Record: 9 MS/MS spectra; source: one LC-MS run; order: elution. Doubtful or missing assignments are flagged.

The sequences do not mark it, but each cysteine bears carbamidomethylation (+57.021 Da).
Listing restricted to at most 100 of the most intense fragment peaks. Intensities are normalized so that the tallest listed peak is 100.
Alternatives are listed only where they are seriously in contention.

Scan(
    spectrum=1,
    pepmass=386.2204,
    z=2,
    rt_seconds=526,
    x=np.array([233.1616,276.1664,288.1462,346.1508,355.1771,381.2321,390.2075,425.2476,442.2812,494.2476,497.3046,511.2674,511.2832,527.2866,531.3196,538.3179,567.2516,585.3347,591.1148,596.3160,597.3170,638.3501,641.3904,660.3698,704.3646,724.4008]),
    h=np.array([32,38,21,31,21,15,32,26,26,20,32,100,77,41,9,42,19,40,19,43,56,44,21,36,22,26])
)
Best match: none found
Observed mass: 770.426 Da

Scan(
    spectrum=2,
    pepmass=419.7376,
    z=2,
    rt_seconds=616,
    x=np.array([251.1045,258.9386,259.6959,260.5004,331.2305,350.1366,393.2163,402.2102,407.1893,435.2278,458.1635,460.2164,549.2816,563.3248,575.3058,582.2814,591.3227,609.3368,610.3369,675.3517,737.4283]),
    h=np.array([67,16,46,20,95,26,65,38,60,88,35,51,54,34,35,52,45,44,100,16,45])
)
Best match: no peptide assigned
Observed mass: 837.461 Da

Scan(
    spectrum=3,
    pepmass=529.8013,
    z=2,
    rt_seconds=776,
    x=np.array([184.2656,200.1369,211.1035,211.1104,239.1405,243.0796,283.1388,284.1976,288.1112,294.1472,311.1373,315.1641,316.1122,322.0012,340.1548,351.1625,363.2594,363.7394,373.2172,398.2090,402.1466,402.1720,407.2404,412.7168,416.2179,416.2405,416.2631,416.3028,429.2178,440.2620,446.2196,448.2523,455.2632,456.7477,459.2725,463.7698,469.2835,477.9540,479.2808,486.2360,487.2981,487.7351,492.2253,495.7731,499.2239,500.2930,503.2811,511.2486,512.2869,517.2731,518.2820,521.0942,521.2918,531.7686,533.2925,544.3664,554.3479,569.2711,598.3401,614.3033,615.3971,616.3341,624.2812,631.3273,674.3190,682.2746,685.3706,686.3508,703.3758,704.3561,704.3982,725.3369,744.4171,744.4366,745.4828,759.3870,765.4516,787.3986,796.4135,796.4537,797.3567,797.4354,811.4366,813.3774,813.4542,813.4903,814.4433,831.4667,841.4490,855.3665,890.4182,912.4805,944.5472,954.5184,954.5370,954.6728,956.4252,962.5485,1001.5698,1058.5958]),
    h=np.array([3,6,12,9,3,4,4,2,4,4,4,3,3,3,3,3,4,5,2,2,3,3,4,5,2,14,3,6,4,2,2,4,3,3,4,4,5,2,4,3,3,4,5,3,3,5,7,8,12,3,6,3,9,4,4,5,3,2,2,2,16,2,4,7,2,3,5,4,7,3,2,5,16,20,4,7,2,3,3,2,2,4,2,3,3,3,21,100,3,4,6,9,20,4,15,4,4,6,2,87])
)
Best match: none found
Observed mass: 1057.588 Da

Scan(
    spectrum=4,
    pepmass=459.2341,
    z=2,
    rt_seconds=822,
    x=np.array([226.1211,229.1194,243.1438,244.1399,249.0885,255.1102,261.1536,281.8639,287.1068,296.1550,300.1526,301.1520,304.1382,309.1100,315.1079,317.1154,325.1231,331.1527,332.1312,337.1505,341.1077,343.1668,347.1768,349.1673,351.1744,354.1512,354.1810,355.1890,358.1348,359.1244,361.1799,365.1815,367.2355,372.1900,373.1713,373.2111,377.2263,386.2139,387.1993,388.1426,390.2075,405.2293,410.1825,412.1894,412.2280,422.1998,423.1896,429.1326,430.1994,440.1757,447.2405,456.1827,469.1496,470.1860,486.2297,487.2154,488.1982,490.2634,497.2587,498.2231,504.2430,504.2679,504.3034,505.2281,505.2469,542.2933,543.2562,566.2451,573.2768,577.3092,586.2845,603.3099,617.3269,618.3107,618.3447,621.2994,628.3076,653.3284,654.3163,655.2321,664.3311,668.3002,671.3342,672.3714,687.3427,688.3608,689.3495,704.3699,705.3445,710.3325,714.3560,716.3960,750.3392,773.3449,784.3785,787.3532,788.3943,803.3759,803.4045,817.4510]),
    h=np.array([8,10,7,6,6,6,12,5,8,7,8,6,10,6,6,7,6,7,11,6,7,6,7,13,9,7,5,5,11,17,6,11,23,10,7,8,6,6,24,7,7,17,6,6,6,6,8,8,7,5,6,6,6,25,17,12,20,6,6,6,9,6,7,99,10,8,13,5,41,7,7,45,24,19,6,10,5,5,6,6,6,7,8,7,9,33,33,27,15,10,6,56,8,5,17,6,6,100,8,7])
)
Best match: no reliable match
Observed mass: 916.454 Da

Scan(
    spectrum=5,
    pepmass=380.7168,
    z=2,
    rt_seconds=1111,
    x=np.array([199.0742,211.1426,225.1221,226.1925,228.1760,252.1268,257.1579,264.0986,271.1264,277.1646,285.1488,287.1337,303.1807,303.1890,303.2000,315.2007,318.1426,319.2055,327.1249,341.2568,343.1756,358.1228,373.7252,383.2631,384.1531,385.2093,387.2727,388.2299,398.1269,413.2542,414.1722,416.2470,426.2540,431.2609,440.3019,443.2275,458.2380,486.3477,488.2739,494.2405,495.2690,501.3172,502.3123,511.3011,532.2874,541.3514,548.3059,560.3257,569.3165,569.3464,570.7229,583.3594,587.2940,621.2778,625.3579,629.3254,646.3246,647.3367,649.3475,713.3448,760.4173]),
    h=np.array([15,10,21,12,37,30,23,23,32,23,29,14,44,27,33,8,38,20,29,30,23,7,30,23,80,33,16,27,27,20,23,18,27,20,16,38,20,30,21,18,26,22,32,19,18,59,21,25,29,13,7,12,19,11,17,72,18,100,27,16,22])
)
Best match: unknown
Observed mass: 759.419 Da

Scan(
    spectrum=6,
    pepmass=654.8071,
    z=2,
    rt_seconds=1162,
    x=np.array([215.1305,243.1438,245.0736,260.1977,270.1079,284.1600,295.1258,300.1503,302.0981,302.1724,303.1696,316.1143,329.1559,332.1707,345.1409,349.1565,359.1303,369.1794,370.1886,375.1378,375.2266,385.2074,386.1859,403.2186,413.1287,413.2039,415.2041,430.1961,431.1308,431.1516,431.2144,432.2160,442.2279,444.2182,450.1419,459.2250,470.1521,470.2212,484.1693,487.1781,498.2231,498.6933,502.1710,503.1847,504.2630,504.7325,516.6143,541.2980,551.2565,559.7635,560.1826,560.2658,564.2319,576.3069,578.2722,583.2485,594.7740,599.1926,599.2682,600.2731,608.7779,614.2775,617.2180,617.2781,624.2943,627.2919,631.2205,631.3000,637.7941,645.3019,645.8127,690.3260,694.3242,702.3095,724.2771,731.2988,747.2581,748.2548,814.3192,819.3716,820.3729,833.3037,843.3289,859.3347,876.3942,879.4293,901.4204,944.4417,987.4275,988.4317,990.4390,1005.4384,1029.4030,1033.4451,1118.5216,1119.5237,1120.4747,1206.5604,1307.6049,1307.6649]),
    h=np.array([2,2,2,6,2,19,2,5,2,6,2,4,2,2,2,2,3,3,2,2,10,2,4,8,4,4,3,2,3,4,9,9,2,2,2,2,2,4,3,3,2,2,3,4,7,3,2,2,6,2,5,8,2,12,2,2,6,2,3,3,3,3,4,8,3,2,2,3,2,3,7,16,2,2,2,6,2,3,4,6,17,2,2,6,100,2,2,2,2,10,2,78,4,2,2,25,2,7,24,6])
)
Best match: unidentified
Observed mass: 1307.600 Da
Several fragments fit a peptide of similar m/z: TSLEGEDAEDIK [z=2] - y2 260.1977, b3 302.1724, y3 375.2266, b4 431.2144, y4 504.2630, b6 617.2781, y6 690.3260, y7 819.3716, y8 876.3942, y9 1005.4384, y10 1118.5216

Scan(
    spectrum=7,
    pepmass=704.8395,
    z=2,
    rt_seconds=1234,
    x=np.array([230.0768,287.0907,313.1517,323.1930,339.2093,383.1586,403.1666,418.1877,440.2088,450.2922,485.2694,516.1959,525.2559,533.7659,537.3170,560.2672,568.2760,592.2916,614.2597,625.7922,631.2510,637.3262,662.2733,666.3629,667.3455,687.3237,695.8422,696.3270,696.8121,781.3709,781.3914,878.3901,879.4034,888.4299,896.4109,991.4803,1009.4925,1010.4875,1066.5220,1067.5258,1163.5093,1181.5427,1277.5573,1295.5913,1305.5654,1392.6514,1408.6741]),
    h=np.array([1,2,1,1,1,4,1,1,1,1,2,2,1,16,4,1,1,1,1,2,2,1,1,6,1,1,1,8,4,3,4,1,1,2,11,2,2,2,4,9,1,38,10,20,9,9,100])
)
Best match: none found
Observed mass: 1407.664 Da

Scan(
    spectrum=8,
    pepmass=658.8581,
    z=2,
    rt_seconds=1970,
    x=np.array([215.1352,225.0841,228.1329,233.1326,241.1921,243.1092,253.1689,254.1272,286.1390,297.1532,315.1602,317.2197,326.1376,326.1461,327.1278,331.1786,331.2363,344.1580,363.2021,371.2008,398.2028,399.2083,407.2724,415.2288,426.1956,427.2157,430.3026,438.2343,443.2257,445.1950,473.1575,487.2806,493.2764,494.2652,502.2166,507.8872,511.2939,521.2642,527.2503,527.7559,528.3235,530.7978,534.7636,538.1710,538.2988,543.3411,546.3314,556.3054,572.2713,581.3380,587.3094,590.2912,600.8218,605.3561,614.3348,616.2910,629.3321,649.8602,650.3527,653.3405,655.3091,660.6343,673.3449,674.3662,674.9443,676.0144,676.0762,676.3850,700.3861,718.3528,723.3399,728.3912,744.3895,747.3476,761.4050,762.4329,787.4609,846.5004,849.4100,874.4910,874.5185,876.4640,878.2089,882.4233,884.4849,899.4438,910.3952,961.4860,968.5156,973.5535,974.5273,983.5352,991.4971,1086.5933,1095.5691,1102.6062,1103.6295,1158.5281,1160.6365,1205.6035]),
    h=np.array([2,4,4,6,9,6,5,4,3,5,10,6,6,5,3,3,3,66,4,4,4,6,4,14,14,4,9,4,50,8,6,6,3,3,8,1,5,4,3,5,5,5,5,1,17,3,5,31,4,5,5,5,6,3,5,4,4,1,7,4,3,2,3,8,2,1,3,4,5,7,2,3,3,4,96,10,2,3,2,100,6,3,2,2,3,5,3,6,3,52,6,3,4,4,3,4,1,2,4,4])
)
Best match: not identified
Observed mass: 1315.702 Da

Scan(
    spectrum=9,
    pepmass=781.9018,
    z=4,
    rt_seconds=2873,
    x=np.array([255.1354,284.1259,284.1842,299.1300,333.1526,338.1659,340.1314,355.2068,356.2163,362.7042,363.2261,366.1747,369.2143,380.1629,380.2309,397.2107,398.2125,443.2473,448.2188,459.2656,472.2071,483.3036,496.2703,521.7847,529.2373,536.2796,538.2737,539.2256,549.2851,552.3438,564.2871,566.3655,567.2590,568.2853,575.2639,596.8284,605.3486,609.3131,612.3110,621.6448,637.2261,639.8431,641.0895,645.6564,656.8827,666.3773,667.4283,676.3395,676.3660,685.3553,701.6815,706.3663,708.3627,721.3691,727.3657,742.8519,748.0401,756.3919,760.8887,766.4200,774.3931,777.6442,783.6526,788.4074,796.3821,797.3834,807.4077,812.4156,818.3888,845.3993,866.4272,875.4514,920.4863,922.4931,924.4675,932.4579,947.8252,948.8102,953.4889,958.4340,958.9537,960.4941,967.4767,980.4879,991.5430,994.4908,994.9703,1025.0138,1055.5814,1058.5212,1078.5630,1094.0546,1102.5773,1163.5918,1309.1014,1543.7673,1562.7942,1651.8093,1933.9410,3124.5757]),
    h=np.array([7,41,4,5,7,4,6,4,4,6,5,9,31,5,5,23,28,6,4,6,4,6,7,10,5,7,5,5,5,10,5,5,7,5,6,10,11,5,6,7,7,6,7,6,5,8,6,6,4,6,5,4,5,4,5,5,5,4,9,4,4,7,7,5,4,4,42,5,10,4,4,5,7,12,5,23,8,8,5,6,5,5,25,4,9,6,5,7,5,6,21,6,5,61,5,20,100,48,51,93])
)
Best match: no peptide assigned
Observed mass: 3123.578 Da

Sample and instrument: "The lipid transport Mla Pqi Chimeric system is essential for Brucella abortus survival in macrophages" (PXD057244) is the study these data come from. Sample species: Brucella abortus. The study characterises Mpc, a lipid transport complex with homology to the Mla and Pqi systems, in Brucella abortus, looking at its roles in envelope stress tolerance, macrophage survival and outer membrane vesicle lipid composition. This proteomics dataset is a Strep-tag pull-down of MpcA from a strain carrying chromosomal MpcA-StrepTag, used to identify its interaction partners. The sample: material: cell lysate; extract: Strep-tag affinity pull-down of MpcA (MagStrep XT beads). Proteins were cut into peptides with trypsin. Run on timsTOF Pro.